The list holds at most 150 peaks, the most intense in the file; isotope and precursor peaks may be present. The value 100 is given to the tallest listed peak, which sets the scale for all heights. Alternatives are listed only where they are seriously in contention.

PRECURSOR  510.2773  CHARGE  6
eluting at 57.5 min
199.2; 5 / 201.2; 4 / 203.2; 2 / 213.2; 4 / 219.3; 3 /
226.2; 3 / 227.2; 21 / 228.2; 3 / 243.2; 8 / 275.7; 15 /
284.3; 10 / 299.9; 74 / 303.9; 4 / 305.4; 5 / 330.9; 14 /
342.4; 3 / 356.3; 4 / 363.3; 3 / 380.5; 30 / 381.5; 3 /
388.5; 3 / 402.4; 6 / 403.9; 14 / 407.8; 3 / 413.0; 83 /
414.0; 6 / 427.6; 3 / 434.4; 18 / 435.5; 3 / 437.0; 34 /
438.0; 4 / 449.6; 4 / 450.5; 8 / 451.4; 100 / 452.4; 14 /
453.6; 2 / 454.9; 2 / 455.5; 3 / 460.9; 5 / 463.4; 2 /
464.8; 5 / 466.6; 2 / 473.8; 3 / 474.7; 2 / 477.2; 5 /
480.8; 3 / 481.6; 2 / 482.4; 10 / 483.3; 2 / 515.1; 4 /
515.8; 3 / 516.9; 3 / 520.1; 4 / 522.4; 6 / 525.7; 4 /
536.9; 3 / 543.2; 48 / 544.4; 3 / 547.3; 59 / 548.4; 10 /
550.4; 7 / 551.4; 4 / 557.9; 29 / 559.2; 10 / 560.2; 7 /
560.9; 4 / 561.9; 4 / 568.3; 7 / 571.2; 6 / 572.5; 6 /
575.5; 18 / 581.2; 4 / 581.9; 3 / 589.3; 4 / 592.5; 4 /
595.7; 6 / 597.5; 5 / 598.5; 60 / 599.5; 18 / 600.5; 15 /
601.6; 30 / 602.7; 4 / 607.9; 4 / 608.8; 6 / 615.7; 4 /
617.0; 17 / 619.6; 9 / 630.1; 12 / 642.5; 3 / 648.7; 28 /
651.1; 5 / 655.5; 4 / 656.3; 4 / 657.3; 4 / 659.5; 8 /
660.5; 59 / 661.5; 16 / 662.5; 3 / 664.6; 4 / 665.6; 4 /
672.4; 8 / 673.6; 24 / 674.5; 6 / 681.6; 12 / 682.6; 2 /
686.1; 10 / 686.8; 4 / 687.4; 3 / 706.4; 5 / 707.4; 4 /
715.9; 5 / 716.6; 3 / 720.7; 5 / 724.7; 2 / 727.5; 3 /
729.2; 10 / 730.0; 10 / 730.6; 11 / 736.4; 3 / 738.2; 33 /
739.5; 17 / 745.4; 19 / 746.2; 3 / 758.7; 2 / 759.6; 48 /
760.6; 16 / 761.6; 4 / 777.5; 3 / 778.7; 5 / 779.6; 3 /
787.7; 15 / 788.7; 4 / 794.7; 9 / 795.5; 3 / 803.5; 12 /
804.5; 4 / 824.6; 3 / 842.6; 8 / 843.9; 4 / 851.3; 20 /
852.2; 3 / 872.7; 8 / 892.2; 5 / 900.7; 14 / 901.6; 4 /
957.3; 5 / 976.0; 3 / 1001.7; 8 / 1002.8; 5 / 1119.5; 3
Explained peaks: 451.4 y(1) +K[iTRAQ8plex], 598.5 y(2) +F, 299.9 y(2)²⁺, 727.5 y(3) +E, 824.6 y(4) +P, 413.0 y(4)²⁺, 543.2 y(12)³⁺, 648.7 y(15)³⁺ +SDN, 686.1 y(16)³⁺ +L, 729.2 y(17)³⁺ +E, 434.4 b(1) +[iTRAQ8plex]-E, 547.3 b(2) +L, 660.5 b(3) +L, 330.9 b(3)²⁺, 759.6 b(4) +V, 380.5 b(4)²⁺, 872.7 b(5) +I, 437.0 b(5)²⁺, 1001.7 b(6) +E, 601.6 b(8)²⁺ +LS, 842.6 b(13)²⁺, 435.5 b(1) M+1, 452.4 y(1) M+1, 548.4 b(2) M+1, 599.5 y(2) M+1, 661.5 b(3) M+1, 760.6 b(4) M+1, 1002.8 b(6) M+1
Sequence: [iTRAQ8plex]-ELLVIELSDNPGVHEPGEPEFK[iTRAQ8plex]
Estimated probability: 99%
Modifications: an iTRAQ 8-plex tag on the N-terminus and an iTRAQ 8-plex tag on K22
Elemental formula: C124[13C]14H218N32[15N]2O43
Theoretical neutral mass: 3055.6327 Da
Matched intensity: 51%
Cleavages seen: 14 of 21
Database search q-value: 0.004
Measured neutral mass: 3055.620 Da
Residues the ladder does not order: D9-N10, P11-V13, H14-E18

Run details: Organism of origin: Rattus rattus. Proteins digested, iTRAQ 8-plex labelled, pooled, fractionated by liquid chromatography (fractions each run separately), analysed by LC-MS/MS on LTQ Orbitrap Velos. Sample details: material: INS-1E insulinoma cells; strain: INS-1E. The peptides result from digestion with trypsin. Instrument and fragmentation method: LTQ Orbitrap Velos, CID. Fragment masses are of low resolution, good to about 0.5 m/z.